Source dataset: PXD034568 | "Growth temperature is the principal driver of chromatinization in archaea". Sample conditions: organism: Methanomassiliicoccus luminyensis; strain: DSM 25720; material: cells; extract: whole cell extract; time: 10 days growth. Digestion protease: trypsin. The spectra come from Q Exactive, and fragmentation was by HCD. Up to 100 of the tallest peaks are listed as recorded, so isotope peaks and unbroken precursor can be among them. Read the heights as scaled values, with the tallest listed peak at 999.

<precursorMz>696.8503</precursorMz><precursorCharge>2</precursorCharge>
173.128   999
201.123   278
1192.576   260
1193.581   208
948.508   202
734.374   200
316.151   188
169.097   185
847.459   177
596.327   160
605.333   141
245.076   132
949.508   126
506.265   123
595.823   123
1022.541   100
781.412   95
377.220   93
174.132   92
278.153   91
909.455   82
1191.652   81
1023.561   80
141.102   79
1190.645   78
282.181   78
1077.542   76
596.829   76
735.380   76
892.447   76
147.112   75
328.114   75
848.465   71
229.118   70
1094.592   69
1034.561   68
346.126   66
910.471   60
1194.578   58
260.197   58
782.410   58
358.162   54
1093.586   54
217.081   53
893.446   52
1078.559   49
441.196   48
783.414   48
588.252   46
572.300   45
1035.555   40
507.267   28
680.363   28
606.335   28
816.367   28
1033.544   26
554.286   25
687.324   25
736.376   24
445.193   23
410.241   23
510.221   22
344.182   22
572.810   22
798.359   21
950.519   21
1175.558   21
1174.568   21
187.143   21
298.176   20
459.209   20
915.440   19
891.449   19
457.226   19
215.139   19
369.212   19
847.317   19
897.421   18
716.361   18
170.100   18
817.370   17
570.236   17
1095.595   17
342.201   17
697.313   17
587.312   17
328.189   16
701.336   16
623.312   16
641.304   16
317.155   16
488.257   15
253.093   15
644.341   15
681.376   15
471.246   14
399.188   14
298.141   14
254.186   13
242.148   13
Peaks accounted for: 147.112 [y1 +K], 278.153 [y2 +M], 377.220 [y3 +V], 506.265 [y4 +E], 605.333 [y5 +V], 734.374 [y6 +E], 847.459 [y7 +L], 948.508 [y8 +T], 1077.542 [y9 +E], 1192.576 [y10 +D], 201.123 [b2 +SL], 316.151 [b3 +D], 445.193 [b4 +E], 488.257 [y4-H2O], 716.361 [y6-H2O], 1174.568 [y10-H2O], 1175.558 [y10-NH3], 298.141 [b3-H2O], 173.128 [a2], 187.143 [internal TL-CO], 215.139 [internal TL], 217.081 [internal DE-CO], 229.118 [internal LD], 245.076 [internal DE], 328.114 [internal DET-H2O], 328.189 [internal VEV], 342.201 [internal LEV], 344.182 [internal ETL], 346.126 [internal DET], 358.162 [internal LDE], 457.226 [internal EVEV], 459.209 [internal LDET], 471.246 [internal LEVE], 174.132 [a2 isotope], 317.155 [b3 isotope], 507.267 [y4 isotope], 606.335 [y5 isotope], 735.380 [y6 isotope], 848.465 [y7 isotope], 949.508 [y8 isotope], 950.519 [y8 2nd isotope], 1193.581 [y10 isotope], 1194.578 [y10 2nd isotope]
Matches:
- SLDETLEVEVMK: 99%
Molecular formula: C59H101N13O23S; Monoisotopic mass: 1391.6854 Da; Explained intensity: 63%; Cleavages seen: 10 of 11; Residues whose order the peaks leave open: S1-L2